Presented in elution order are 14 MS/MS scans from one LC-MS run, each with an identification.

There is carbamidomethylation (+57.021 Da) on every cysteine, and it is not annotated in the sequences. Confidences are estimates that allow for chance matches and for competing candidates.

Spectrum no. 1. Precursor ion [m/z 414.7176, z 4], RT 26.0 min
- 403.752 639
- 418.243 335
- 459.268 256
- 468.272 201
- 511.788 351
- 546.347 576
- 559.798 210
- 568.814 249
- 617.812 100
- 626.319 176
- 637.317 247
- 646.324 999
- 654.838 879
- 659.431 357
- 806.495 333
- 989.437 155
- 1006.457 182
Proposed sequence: LAYGDNSEFIKDKR (prob. 99%)
Molecular formula: C73H114N20O24; Residues the ladder does not order: L1-Y3, D12-R14
Labelled peaks:
- 403.752 639 [y6^2]
- 418.243 335 [y3]
- 459.268 256 [y7-H2O^2]
- 468.272 201 [y7^2]
- 511.788 351 [y8^2]
- 546.347 576 [y4]
- 559.798 210 [y9-H2O^2]
- 568.814 249 [y9^2]
- 617.812 100 [y10-NH3^2]
- 626.319 176 [y10^2]
- 637.317 247 [n/a]
- 646.324 999 [y11-NH3^2]
- 654.838 879 [y11^2]
- 659.431 357 [y5]
- 806.495 333 [y6]
- 989.437 155 [n/a]
- 1006.457 182 [n/a]

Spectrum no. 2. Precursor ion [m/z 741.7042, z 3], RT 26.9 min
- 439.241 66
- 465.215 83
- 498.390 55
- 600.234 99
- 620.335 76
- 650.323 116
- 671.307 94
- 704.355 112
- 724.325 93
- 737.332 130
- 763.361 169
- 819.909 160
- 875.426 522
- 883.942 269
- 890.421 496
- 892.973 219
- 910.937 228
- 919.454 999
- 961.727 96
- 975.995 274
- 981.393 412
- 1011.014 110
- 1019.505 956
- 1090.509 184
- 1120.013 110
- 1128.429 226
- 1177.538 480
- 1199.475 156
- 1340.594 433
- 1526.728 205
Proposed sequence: ANSLAQLGKYSAEGENEDAKK (prob. 99%)
Molecular formula: C93H151N27O36; Residues the ladder does not order: A1-N2, G8-K9, A12-E13, G14-E15, N16-K21
Labelled peaks:
- 439.241 66 [n/a]
- 465.215 83 [n/a]
- 498.390 55 [n/a]
- 600.234 99 [n/a]
- 620.335 76 [n/a]
- 650.323 116 [n/a]
- 671.307 94 [n/a]
- 704.355 112 [y6]
- 724.325 93 [n/a]
- 737.332 130 [n/a]
- 763.361 169 [y14^2]
- 819.909 160 [y15^2]
- 875.426 522 [y16-NH3^2]
- 883.942 269 [y16^2]
- 890.421 496 [y8]
- 892.973 219 [n/a]
- 910.937 228 [y17-NH3^2]
- 919.454 999 [y17^2]
- 961.727 96 [n/a]
- 975.995 274 [y18^2]
- 981.393 412 [n/a]
- 1011.014 110 [y19-NH3^2]
- 1019.505 956 [y19^2]
- 1090.509 184 [y10]
- 1120.013 110 [n/a]
- 1128.429 226 [n/a]
- 1177.538 480 [y11]
- 1199.475 156 [n/a]
- 1340.594 433 [y12]
- 1526.728 205 [n/a]
Likely also present: GILAM[Oxidation]DESNATCGK/2 at m/z 741.83, with 465.22 (y4), 737.33 (y7), 981.39 (y9), 1128.43 (y10), 1199.48 (y11)

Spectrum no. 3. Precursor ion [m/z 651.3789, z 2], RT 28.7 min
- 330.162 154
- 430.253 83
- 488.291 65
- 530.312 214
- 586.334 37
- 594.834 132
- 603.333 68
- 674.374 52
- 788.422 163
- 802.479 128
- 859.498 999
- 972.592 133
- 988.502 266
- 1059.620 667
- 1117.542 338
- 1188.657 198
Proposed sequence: IESIGGTLEKVR (prob. 90%)
Molecular formula: C56H100N16O19; Residues the ladder does not order: G6-R12
Labelled peaks:
- 330.162 154 [b3]
- 430.253 83 [y8^2]
- 488.291 65 [n/a]
- 530.312 214 [y10^2]
- 586.334 37 [n/a]
- 594.834 132 [y11^2]
- 603.333 68 [n/a]
- 674.374 52 [n/a]
- 788.422 163 [n/a]
- 802.479 128 [y7]
- 859.498 999 [y8]
- 972.592 133 [y9]
- 988.502 266 [n/a]
- 1059.620 667 [y10]
- 1117.542 338 [n/a]
- 1188.657 198 [y11]

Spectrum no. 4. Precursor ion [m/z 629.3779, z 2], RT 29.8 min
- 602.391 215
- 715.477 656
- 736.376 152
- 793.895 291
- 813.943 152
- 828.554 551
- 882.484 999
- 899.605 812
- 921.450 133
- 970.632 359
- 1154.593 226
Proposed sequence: ASEAAILEVVKK (prob. 90%)
Molecular formula: C56H100N14O18; Residues the ladder does not order: A1-E3, E8-K12
Labelled peaks:
- 602.391 215 [y5]
- 715.477 656 [y6]
- 736.376 152 [n/a]
- 793.895 291 [n/a]
- 813.943 152 [n/a]
- 828.554 551 [y7]
- 882.484 999 [n/a]
- 899.605 812 [y8]
- 921.450 133 [n/a]
- 970.632 359 [y9]
- 1154.593 226 [n/a]

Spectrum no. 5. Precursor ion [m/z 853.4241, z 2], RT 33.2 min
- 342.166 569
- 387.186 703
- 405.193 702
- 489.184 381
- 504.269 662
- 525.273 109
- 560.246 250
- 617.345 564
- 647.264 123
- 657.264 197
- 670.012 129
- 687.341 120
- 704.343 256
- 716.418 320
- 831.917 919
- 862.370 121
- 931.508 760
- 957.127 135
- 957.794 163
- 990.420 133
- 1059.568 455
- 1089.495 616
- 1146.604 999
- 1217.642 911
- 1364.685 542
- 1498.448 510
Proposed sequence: [Acetyl]-AVEM[Oxidation]ASQSQVLVEEK (prob. 99%)
Molecular formula: C71H120N18O28S; Residues the ladder does not order: A1-E3, E13-K15
Labelled peaks:
- 342.166 569 [b3]
- 387.186 703 [y3-H2O]
- 405.193 702 [y3]
- 489.184 381 [n/a]
- 504.269 662 [y4]
- 525.273 109 [n/a]
- 560.246 250 [b5]
- 617.345 564 [y5]
- 647.264 123 [b6]
- 657.264 197 [n/a]
- 670.012 129 [n/a]
- 687.341 120 [n/a]
- 704.343 256 [n/a]
- 716.418 320 [y6]
- 831.917 919 [n/a]
- 862.370 121 [b8]
- 931.508 760 [y8]
- 957.127 135 [n/a]
- 957.794 163 [n/a]
- 990.420 133 [b9]
- 1059.568 455 [y9]
- 1089.495 616 [b10]
- 1146.604 999 [y10]
- 1217.642 911 [y11]
- 1364.685 542 [y12]
- 1498.448 510 [n/a]

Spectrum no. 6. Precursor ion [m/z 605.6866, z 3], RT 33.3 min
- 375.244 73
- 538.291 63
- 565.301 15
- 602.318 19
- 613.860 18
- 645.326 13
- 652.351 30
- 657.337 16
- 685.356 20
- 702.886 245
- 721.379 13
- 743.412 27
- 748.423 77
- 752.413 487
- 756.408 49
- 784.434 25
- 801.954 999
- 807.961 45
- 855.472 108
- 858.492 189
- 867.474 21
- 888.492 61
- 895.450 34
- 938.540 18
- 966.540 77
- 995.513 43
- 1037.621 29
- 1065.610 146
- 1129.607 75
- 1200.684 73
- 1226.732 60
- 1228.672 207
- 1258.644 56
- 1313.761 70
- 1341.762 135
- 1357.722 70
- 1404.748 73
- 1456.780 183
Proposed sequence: VLVVTNDRVAPLYLDK (prob. 90%)
Molecular formula: C83H139N21O24; Residues the ladder does not order: N6-A10, P11-L12, Y13-K16
Labelled peaks:
- 375.244 73 [n/a]
- 538.291 63 [y4]
- 565.301 15 [n/a]
- 602.318 19 [int PLYLD]
- 613.860 18 [n/a]
- 645.326 13 [n/a]
- 652.351 30 [y11^2]
- 657.337 16 [n/a]
- 685.356 20 [n/a]
- 702.886 245 [y12^2]
- 721.379 13 [n/a]
- 743.412 27 [y13-H2O^2]
- 748.423 77 [y6]
- 752.413 487 [y13^2]
- 756.408 49 [n/a]
- 784.434 25 [n/a]
- 801.954 999 [y14^2]
- 807.961 45 [n/a]
- 855.472 108 [n/a]
- 858.492 189 [y15^2]
- 867.474 21 [n/a]
- 888.492 61 [n/a]
- 895.450 34 [n/a]
- 938.540 18 [n/a]
- 966.540 77 [n/a]
- 995.513 43 [n/a]
- 1037.621 29 [n/a]
- 1065.610 146 [n/a]
- 1129.607 75 [n/a]
- 1200.684 73 [n/a]
- 1226.732 60 [n/a]
- 1228.672 207 [n/a]
- 1258.644 56 [n/a]
- 1313.761 70 [n/a]
- 1341.762 135 [n/a]
- 1357.722 70 [n/a]
- 1404.748 73 [y12]
- 1456.780 183 [n/a]

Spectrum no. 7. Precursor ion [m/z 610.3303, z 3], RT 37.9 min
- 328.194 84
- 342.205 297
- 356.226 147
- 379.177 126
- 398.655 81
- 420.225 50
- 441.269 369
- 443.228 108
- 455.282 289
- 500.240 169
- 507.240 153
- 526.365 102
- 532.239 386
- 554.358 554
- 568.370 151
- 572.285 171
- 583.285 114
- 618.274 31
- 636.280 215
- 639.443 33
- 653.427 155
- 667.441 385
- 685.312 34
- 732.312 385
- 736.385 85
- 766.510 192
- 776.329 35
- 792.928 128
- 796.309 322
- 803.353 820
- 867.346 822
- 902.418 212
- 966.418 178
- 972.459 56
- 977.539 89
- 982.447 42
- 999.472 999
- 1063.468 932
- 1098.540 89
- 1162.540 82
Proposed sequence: IVVELIVPVACEQGM[Oxidation]R (prob. 99%)
Molecular formula: C79H137N21O24S2; Residues the ladder does not order: I1-E4, G14-R16
Labelled peaks:
- 328.194 84 [n/a]
- 342.205 297 [int VEL]
- 356.226 147 [n/a]
- 379.177 126 [y3]
- 398.655 81 [y6^2]
- 420.225 50 [n/a]
- 441.269 369 [b4]
- 443.228 108 [n/a]
- 455.282 289 [n/a]
- 500.240 169 [y9-CH4SO^2]
- 507.240 153 [y4]
- 526.365 102 [a5]
- 532.239 386 [y9^2]
- 554.358 554 [b5]
- 568.370 151 [n/a]
- 572.285 171 [n/a]
- 583.285 114 [n/a]
- 618.274 31 [y5-H2O]
- 636.280 215 [y5]
- 639.443 33 [a6]
- 653.427 155 [n/a]
- 667.441 385 [b6]
- 685.312 34 [n/a]
- 732.312 385 [y6-CH4SO]
- 736.385 85 [n/a]
- 766.510 192 [b7]
- 776.329 35 [n/a]
- 792.928 128 [n/a]
- 796.309 322 [y6]
- 803.353 820 [y7-CH4SO]
- 867.346 822 [y7]
- 902.418 212 [y8-CH4SO]
- 966.418 178 [y8]
- 972.459 56 [n/a]
- 977.539 89 [n/a]
- 982.447 42 [n/a]
- 999.472 999 [y9-CH4SO]
- 1063.468 932 [y9]
- 1098.540 89 [y10-CH4SO]
- 1162.540 82 [y10]

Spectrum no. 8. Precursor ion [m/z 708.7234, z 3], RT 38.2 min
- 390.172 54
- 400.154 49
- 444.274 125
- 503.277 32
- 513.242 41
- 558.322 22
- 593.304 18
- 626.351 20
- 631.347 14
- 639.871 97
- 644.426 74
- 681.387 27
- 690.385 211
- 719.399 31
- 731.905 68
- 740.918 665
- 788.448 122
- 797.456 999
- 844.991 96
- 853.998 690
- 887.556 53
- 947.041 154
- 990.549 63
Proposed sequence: GSSWLLTTYLDKDLRISR (prob. 99%)
Molecular formula: C95H154N26O29; Residues the ladder does not order: G1-S2, L10-D11, K12-D13, L14-R18
Labelled peaks:
- 390.172 54 [n/a]
- 400.154 49 [b4-H2O]
- 444.274 125 [y7^2]
- 503.277 32 [n/a]
- 513.242 41 [b5-H2O]
- 558.322 22 [y9^2]
- 593.304 18 [n/a]
- 626.351 20 [n/a]
- 631.347 14 [y10-NH3^2]
- 639.871 97 [y10^2]
- 644.426 74 [y5]
- 681.387 27 [y11-H2O^2]
- 690.385 211 [y11^2]
- 719.399 31 [n/a]
- 731.905 68 [y12-H2O^2]
- 740.918 665 [y12^2]
- 788.448 122 [y13-H2O^2]
- 797.456 999 [y13^2]
- 844.991 96 [y14-H2O^2]
- 853.998 690 [y14^2]
- 887.556 53 [y7]
- 947.041 154 [y15^2]
- 990.549 63 [y16^2]

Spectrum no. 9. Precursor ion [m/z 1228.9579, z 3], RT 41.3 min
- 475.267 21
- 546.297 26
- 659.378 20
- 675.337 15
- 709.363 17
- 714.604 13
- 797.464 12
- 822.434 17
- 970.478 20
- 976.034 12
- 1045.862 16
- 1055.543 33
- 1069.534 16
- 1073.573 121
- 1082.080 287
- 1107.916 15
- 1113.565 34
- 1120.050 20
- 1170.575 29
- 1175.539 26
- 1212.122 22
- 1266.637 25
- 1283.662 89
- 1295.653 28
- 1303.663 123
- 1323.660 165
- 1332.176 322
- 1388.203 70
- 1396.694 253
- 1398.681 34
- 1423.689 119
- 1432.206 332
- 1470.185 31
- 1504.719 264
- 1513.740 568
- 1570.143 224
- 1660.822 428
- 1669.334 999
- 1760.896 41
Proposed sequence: AYLPTLYAEGPSGSDPDRVLAIDIDEERNPILAN (prob. 90%)
Molecular formula: C162H254N42O56; Residues the ladder does not order: A1-L3, P4-T5, P11-D15, P16-D17, R18-I22, R28-N34
Labelled peaks:
- 475.267 21 [n/a]
- 546.297 26 [b5]
- 659.378 20 [b6]
- 675.337 15 [int PTLYAE]
- 709.363 17 [n/a]
- 714.604 13 [n/a]
- 797.464 12 [y7]
- 822.434 17 [b7]
- 970.478 20 [n/a]
- 976.034 12 [y17^2]
- 1045.862 16 [n/a]
- 1055.543 33 [y9]
- 1069.534 16 [n/a]
- 1073.573 121 [y19-NH3^2]
- 1082.080 287 [y19^2]
- 1107.916 15 [n/a]
- 1113.565 34 [n/a]
- 1120.050 20 [n/a]
- 1170.575 29 [y10]
- 1175.539 26 [n/a]
- 1212.122 22 [n/a]
- 1266.637 25 [y11-NH3]
- 1283.662 89 [y11]
- 1295.653 28 [n/a]
- 1303.663 123 [y24^2]
- 1323.660 165 [y25-NH3^2]
- 1332.176 322 [y25^2]
- 1388.203 70 [n/a]
- 1396.694 253 [y26^2]
- 1398.681 34 [y12]
- 1423.689 119 [y27-NH3^2]
- 1432.206 332 [y27^2]
- 1470.185 31 [n/a]
- 1504.719 264 [b15-H2O]
- 1513.740 568 [y28^2]
- 1570.143 224 [n/a]
- 1660.822 428 [y31-NH3^2]
- 1669.334 999 [y31^2]
- 1760.896 41 [n/a]

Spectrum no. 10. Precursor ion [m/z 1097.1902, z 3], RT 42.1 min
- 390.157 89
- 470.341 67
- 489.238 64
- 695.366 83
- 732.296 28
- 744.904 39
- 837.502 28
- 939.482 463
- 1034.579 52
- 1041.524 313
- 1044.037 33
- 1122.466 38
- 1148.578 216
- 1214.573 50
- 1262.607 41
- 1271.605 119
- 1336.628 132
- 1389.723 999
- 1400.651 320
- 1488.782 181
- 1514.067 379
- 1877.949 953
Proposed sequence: YVGGIEEDMVDGFPYEVPEEYRNMPLLK (prob. 90%)
Molecular formula: C149H221N33O47S2; Residues the ladder does not order: Y1-I5, D8-M9, V10-D11, G12-F13, P14-E16, P18-E20, Y21-M24, P25-K28
Labelled peaks:
- 390.157 89 [n/a]
- 470.341 67 [y4]
- 489.238 64 [int PYEV]
- 695.366 83 [y11^2]
- 732.296 28 [n/a]
- 744.904 39 [y12^2]
- 837.502 28 [n/a]
- 939.482 463 [y15^2]
- 1034.579 52 [y8]
- 1041.524 313 [y17^2]
- 1044.037 33 [n/a]
- 1122.466 38 [n/a]
- 1148.578 216 [y19^2]
- 1214.573 50 [n/a]
- 1262.607 41 [y21-H2O^2]
- 1271.605 119 [y21^2]
- 1336.628 132 [n/a]
- 1389.723 999 [y11]
- 1400.651 320 [y23^2]
- 1488.782 181 [y12]
- 1514.067 379 [n/a]
- 1877.949 953 [y15]

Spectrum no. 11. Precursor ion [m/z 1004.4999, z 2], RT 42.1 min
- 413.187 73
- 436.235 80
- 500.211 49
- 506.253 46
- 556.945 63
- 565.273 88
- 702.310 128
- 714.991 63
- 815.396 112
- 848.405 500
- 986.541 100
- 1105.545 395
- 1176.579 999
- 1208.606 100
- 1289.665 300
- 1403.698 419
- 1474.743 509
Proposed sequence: GSEFLANIAVGTPWESMAK (prob. 90%)
Molecular formula: C90H138N22O28S; Residues the ladder does not order: G1-L5, V10-T12, P13-W14, E15-K19
Labelled peaks:
- 413.187 73 [int PWE]
- 436.235 80 [n/a]
- 500.211 49 [n/a]
- 506.253 46 [n/a]
- 556.945 63 [n/a]
- 565.273 88 [y5]
- 702.310 128 [b7-NH3]
- 714.991 63 [n/a]
- 815.396 112 [b8-NH3]
- 848.405 500 [y7]
- 986.541 100 [n/a]
- 1105.545 395 [y10]
- 1176.579 999 [y11]
- 1208.606 100 [n/a]
- 1289.665 300 [y12]
- 1403.698 419 [y13]
- 1474.743 509 [y14]

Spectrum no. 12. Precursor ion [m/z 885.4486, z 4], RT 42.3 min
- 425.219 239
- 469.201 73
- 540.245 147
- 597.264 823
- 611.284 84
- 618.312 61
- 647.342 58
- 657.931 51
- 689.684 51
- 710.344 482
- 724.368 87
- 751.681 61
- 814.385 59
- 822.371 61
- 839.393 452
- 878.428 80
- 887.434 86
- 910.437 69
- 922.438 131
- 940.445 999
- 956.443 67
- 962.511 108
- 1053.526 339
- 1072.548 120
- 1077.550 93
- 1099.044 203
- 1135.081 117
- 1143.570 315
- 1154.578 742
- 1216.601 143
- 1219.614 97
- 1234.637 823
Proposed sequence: LKEFETTLNGTPQDQAALEGAAVTLTELGDYSR (prob. 90%)
Molecular formula: C153H244N40O56; Residues the ladder does not order: L1-E5, T6-L8, N9-T11, P12-A16, A17-G20, Y31-R33
Labelled peaks:
- 425.219 239 [y3]
- 469.201 73 [n/a]
- 540.245 147 [y4]
- 597.264 823 [y5]
- 611.284 84 [int PQDQAA]
- 618.312 61 [y11-H2O^2]
- 647.342 58 [b5]
- 657.931 51 [n/a]
- 689.684 51 [n/a]
- 710.344 482 [y6]
- 724.368 87 [n/a]
- 751.681 61 [n/a]
- 814.385 59 [n/a]
- 822.371 61 [y7-NH3]
- 839.393 452 [y7]
- 878.428 80 [b16-H2O^2]
- 887.434 86 [b16^2]
- 910.437 69 [n/a]
- 922.438 131 [y8-H2O]
- 940.445 999 [y8]
- 956.443 67 [n/a]
- 962.511 108 [b8]
- 1053.526 339 [y9]
- 1072.548 120 [b20^2]
- 1077.550 93 [n/a]
- 1099.044 203 [b21-H2O^2]
- 1135.081 117 [n/a]
- 1143.570 315 [b22^2]
- 1154.578 742 [y10]
- 1216.601 143 [n/a]
- 1219.614 97 [n/a]
- 1234.637 823 [b11]

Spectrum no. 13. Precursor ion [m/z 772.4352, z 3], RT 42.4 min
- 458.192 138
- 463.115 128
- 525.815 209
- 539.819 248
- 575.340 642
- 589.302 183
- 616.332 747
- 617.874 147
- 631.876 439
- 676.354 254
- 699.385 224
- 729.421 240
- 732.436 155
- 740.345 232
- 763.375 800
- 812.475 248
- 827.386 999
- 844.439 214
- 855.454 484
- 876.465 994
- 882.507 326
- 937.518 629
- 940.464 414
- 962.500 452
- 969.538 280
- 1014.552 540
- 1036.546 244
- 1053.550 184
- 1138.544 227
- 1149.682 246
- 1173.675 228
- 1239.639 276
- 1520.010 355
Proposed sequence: IVLENKANPVALLLSSAM[Oxidation]M[Oxidation]LR (prob. 90%)
Molecular formula: C101H179N27O30S2; Residues the ladder does not order: I1-N8, P9-V10, S16-M19, L20-R21
Labelled peaks:
- 458.192 138 [n/a]
- 463.115 128 [n/a]
- 525.815 209 [n/a]
- 539.819 248 [b10^2]
- 575.340 642 [b11^2]
- 589.302 183 [n/a]
- 616.332 747 [n/a]
- 617.874 147 [n/a]
- 631.876 439 [b12^2]
- 676.354 254 [n/a]
- 699.385 224 [n/a]
- 729.421 240 [n/a]
- 732.436 155 [n/a]
- 740.345 232 [y6]
- 763.375 800 [y7-CH4SO]
- 812.475 248 [n/a]
- 827.386 999 [y7]
- 844.439 214 [n/a]
- 855.454 484 [n/a]
- 876.465 994 [y8-CH4SO]
- 882.507 326 [b8]
- 937.518 629 [n/a]
- 940.464 414 [y8]
- 962.500 452 [n/a]
- 969.538 280 [n/a]
- 1014.552 540 [b19^2]
- 1036.546 244 [n/a]
- 1053.550 184 [y9]
- 1138.544 227 [n/a]
- 1149.682 246 [b11]
- 1173.675 228 [y11-CH4SO]
- 1239.639 276 [n/a]
- 1520.010 355 [n/a]

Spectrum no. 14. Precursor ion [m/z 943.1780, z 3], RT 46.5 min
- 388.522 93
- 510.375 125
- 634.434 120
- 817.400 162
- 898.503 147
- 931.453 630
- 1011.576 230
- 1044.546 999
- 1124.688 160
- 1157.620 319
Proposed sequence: NASGDVLKLLLDTAGTTILNNDQEALK (prob. 90%)
Molecular formula: C121H207N33O44; Residues the ladder does not order: N1-L9, D12-T17, N21-K27
Labelled peaks:
- 388.522 93 [n/a]
- 510.375 125 [n/a]
- 634.434 120 [n/a]
- 817.400 162 [y7]
- 898.503 147 [b9]
- 931.453 630 [y8]
- 1011.576 230 [b10]
- 1044.546 999 [y9]
- 1124.688 160 [b11]
- 1157.620 319 [y10]

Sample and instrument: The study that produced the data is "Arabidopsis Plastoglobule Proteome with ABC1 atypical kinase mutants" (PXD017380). Species sampled: Arabidopsis thaliana. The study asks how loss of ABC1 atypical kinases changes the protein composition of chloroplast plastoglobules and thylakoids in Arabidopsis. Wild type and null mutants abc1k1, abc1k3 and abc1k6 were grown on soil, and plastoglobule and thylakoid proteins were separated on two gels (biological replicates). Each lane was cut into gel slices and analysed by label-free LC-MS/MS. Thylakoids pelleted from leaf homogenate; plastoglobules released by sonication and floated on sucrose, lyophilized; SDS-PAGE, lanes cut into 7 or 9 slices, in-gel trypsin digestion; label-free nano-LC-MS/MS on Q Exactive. Sample conditions: strain: Col-0; time: 2.5 weeks growth; medium: soil, 16 hour photoperiod. Enzyme used for proteolysis: trypsin. Instrument used: Q Exactive.